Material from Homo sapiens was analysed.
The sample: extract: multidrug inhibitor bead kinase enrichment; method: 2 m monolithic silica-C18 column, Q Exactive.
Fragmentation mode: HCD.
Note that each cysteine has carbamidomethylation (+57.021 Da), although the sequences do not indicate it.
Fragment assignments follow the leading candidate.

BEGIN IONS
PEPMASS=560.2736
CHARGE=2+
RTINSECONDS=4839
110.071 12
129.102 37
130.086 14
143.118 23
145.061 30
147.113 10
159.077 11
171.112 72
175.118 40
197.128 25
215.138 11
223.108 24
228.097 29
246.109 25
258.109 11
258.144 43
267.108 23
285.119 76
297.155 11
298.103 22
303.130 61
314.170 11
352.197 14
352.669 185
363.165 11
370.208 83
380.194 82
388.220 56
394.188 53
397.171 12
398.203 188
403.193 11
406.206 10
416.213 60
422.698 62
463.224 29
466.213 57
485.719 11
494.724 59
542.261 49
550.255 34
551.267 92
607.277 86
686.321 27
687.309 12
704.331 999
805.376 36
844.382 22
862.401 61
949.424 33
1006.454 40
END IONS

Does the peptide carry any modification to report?
No.

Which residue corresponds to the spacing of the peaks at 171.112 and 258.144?
Spacing 87.032 -> serine (S), residue mass 87.032.

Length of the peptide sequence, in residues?
13 residues long.

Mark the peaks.
175.118 = y1 +R; 406.206 = y4 +SGS; 463.224 = y5 +G; 550.255 = y6 +S; 607.277 = y7 +G; 704.331 = y8 +P; 352.669 = y8(2+); 805.376 = y9 +T; 403.193 = y9(2+); 862.401 = y10 +G; 949.424 = y11 +S; 1006.454 = y12 +G; 171.112 = b2 +LG; 258.144 = b3 +S; 416.213 = b5 +GT; 686.321 = y8-H2O; 687.309 = y8-NH3; 394.188 = y9-H2O(2+); 844.382 = y10-H2O; 422.698 = y10-H2O(2+); 466.213 = y11-H2O(2+); 494.724 = y12-H2O(2+); 297.155 = b4-H2O; 398.203 = b5-H2O; 143.118 = a2; 388.220 = a5; 551.267 = parent-H2O(2+); 145.061 = GS internal; 159.077 = GT internal; 228.097 = SGT-H2O internal; 246.109 = SGT internal; 303.130 = GSGT internal

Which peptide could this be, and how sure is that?
LGSGTPGSGSGSR
P(correct): 99%
Other possibilities: none close

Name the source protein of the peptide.
CDK5 and ABL1 enzyme substrate 1 (CABLES1, Q8TDN4), residues 225 to 237.

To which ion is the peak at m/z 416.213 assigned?
Ion b5 is the peak at m/z 416.213: the first 5 residues (LGSGT), charge 1+.

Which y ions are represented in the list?
y1, y4, y5, y6, y7, y8, y9, y10, y11 and y12.

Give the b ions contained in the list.
b2, b3 and b5.